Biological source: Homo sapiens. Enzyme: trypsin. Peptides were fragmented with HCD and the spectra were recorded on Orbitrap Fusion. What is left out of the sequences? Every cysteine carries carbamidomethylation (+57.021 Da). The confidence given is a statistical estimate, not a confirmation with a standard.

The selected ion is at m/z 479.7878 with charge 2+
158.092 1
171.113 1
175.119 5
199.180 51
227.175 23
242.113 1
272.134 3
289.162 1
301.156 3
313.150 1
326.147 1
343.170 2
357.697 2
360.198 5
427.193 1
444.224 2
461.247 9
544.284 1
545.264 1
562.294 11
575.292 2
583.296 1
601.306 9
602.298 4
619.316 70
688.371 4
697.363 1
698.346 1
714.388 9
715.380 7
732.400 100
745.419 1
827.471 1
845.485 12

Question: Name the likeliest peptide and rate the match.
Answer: LLLGTTANR
Probability correct: 99%

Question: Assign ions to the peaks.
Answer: y7 732.40, y6 619.32, a2 199.18, b2 227.18, y8 845.49, y5 562.29, y4 461.25, y6-H2O 601.31, y7-H2O 714.39, y7-NH3 715.38, y1 175.12, y3 360.20, y2-NH3 272.13, y6-H2O^2+ 301.16, y7-H2O^2+ 357.70, y3-NH3 343.17, y4-NH3 444.22, y2 289.16, int(LG) 171.11, y1-NH3 158.09, y8-H2O 827.47, y5-H2O 544.28, y5-NH3 545.26

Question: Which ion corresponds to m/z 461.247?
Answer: The m/z 461.247 peak is y4, meaning the last 4 residues (TANR), charge 1+.